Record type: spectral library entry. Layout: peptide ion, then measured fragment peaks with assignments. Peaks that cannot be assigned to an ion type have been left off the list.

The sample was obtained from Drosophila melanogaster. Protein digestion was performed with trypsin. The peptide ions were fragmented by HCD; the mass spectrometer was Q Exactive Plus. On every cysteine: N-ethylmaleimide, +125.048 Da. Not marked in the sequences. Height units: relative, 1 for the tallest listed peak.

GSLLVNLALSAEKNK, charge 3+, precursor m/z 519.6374
117.066/0.125 "a2"
127.050/0.068 "b2-H2O"
129.102/0.334 "y1-H2O"
130.086/0.130 "y1-NH3"
145.061/0.128 "b2"
147.113/0.163 "y1"
173.129/0.197 "internal SL-CO"
185.129/0.073 "internal LA"
185.165/0.189 "internal LV-CO"
199.181/0.312 "internal LL-CO"
200.139/0.182 "internal NL-CO"
201.124/0.102 "internal SL"
213.160/0.108 "internal LV"
214.119/0.331 "internal VN"
227.175/0.242 "internal LL"
228.134/0.166 "internal NL"
240.134/0.713 "b3-H2O"
258.145/0.314 "b3"
261.155/0.119 "y2"
299.172/0.135 "internal NLA"
327.203/0.311 "internal LVN"
343.234/0.063 "a4"
371.230/0.081 "b4"
389.251/0.109 "y3"
395.228/0.129 "y7(2+)"
398.240/0.075 "internal VNLA"
430.747/0.074 "y8(2+)"
440.285/0.060 "internal LLVN"
487.289/0.085 "y9(2+)"
544.309/0.403 "y10(2+)"
589.331/0.123 "y5"
593.844/1.000 "y11(2+)"
650.385/0.656 "y12(2+)"
676.363/0.477 "y6"
706.928/0.119 "y13(2+)"
789.447/0.524 "y7"
860.483/0.487 "y8"
973.568/0.178 "y9"
1087.608/0.188 "y10"
Assignment confidence: 99%